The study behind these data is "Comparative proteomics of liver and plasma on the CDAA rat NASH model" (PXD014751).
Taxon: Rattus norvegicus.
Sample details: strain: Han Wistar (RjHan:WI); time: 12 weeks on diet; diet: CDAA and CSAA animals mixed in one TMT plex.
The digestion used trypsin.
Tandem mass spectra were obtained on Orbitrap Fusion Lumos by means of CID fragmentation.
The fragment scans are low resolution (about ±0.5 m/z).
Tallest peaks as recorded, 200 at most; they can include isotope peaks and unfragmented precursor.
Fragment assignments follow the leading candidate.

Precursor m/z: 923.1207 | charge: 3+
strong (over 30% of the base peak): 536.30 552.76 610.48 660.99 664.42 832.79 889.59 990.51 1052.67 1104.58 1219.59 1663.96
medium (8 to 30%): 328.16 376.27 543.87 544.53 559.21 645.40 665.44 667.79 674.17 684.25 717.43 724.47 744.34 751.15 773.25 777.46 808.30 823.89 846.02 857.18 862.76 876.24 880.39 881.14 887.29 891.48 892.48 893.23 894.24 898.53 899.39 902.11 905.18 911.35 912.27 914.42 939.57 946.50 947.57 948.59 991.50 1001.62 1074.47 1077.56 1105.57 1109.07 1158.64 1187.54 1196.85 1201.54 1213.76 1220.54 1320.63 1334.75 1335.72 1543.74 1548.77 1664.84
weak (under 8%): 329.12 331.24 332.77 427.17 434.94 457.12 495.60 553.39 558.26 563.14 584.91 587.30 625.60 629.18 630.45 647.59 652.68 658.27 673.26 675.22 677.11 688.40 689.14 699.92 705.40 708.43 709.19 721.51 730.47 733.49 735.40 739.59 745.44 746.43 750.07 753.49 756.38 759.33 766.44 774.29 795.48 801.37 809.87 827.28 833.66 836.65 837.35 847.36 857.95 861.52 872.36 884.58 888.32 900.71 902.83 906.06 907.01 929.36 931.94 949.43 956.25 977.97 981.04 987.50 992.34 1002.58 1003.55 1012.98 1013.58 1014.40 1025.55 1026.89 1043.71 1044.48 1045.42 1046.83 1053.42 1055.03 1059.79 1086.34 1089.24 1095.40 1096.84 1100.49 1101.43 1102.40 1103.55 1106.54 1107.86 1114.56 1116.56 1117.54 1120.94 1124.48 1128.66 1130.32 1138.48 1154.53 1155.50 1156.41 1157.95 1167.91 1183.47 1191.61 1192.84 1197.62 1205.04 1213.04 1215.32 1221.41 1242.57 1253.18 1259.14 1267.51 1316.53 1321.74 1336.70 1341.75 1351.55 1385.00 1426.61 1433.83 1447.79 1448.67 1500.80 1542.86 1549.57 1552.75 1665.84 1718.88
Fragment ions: 376.27 y1; 536.30 y2; 664.42 y3; 777.46 y4; 892.48 y5; 1104.58 y7; 552.76 y7++; 1219.59 y8; 610.48 y8++; 1334.75 y9; 667.79 y9++; 1447.79 y10; 724.47 y10++; 846.02 y12++; 889.59 y13++; 558.26 b3; 744.34 b5; 891.48 b6; 990.51 b7; 1077.56 b8; 1191.61 b9; 1320.63 b10; 660.99 b10++; 1433.83 b11; 717.43 b11++; 1548.77 b12; 1663.96 b13; 832.79 b13++; 1052.67 b17++; 1196.85 b19++; 1201.54 y8-H2O; 1187.54 b19-H2O++; 645.40 a4; 665.44 y3 iso1; 745.44 b5 iso1; 991.50 b7 iso1; 1220.54 y8 iso1; 1321.74 b10 iso1; 1335.72 y9 iso1; 1448.67 y10 iso1; 1664.84 b13 iso1
Putative peptide: (+229.16)-VQTDAFVSNELDDPDDLQC(+57.02)K(+229.16)
Confidence in the match: 99%
Mods: a TMT 6/10/11-plex tag on the N-terminus, carbamidomethylation on C19 and a TMT 6/10/11-plex tag on K20
Elemental formula: C112[13C]8H189N27[15N]2O43S
Theoretical neutral mass: 2766.3424 Da
Precursor mass error: -0.8 ppm
Bonds covered: 15 of 19
Protein: Translation initiation factor eIF2B subunit delta (Eif2b4, Q63186)
Species: Rattus norvegicus
Observed mass: 2766.340 Da